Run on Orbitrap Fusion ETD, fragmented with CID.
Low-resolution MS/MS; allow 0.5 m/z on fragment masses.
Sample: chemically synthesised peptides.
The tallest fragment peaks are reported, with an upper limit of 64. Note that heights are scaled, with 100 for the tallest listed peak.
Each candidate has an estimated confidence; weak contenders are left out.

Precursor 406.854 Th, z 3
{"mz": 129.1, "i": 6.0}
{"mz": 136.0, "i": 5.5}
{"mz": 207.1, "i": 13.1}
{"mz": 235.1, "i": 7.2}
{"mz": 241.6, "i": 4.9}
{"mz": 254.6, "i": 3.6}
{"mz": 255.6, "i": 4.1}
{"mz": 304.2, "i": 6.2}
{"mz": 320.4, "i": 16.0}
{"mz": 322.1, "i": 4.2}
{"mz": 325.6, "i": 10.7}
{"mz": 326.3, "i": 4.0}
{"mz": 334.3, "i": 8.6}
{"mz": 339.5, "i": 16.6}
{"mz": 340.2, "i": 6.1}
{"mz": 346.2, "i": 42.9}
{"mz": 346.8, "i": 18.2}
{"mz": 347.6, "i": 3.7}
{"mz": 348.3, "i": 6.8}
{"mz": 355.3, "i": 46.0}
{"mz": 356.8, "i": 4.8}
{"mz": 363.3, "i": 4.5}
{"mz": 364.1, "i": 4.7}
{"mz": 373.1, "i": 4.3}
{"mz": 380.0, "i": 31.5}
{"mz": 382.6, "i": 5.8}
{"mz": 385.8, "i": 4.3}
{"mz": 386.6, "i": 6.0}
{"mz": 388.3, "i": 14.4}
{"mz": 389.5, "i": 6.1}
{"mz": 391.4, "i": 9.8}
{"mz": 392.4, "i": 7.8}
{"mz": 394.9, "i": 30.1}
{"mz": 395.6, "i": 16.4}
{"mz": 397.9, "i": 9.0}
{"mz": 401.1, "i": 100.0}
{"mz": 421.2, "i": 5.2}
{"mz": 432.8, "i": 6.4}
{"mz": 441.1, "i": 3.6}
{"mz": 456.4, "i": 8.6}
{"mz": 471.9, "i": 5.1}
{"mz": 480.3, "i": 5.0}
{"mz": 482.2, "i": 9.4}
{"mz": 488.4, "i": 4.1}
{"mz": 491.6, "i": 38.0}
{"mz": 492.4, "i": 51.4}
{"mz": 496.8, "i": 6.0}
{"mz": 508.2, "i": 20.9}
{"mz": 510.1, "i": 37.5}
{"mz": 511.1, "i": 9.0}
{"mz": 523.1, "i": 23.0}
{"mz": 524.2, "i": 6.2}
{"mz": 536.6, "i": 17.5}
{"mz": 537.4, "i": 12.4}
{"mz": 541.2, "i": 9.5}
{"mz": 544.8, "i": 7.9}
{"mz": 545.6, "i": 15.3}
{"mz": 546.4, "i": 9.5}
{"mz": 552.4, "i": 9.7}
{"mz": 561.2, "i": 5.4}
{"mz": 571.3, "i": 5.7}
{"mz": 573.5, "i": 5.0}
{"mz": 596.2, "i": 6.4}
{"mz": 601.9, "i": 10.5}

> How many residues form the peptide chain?
10 residues long.

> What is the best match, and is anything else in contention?
PC[Carbamidomethyl]DHPAWAHK
P(correct): 0.95

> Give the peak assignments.
b6++: 339.5
y3 or y6++: 355.3
b3: 373.1
p-H2O+++: 401.1
a4: 482.2
b4: 510.1
b4 iso1: 511.1
b9++: 536.6
y4: 541.2
y9-H2O++: 552.4

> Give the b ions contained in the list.
b3, b4, b6 and b9.